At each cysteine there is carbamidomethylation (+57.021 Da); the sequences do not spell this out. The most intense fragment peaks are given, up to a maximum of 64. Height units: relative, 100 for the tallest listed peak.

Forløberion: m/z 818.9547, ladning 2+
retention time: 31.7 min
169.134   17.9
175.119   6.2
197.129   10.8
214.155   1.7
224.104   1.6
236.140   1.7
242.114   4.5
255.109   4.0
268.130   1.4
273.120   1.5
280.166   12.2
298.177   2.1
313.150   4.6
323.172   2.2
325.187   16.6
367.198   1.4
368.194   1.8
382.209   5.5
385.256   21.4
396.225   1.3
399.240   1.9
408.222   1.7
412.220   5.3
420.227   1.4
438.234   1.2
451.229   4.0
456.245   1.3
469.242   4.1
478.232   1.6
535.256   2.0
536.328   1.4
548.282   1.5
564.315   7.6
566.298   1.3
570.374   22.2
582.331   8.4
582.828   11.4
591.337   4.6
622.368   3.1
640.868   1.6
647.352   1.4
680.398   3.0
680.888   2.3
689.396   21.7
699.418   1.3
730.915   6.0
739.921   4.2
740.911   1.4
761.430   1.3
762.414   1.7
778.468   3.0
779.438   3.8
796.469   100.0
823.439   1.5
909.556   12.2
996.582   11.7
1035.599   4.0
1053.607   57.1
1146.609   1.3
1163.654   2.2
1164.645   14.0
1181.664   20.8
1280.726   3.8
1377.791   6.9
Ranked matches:
  ASTPVQGSIPEGKPLR (prob. 99%)
Calculated mass: 1635.8944 Da
Precursor mass error: +0.3 ppm
Matched intensity: 90%
Bonds covered: 12 of 15
Fragment assignments: 796.469 y7; 1053.607 y10; 570.374 y5; 689.396 y13++; 385.256 y3; 1181.664 y11; 169.134 PV-CO internal; 325.187 PVQ internal; 1164.645 y11-NH3; 280.166 TPV-H2O internal; 909.556 y8; 996.582 y9; 582.828 y11-NH3++; 197.129 PV internal; 582.331 y11-H2O++; 1377.791 y13; 175.119 y1; 730.915 y14-H2O++; 382.209 PVQG internal; 412.220 PEGK internal; 591.337 y11++; 242.114 b3-H2O; 739.921 y14++; 469.242 PVQGS internal; 1035.599 y10-H2O; 255.109 QGS-H2O internal; 779.438 y7-NH3; 1280.726 y12; 680.398 y13-H2O++; 778.468 y7-H2O; 680.888 y13-NH3++; 1163.654 y11-H2O; 298.177 TPV internal; 640.868 y12++; 823.439 b9-H2O; 273.120 QGS internal; 699.418 y6; 566.298 b6-H2O; 456.245 b5; 438.234 b5-H2O

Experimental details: Material from Homo sapiens was analysed. Which fragmentation method? HCD.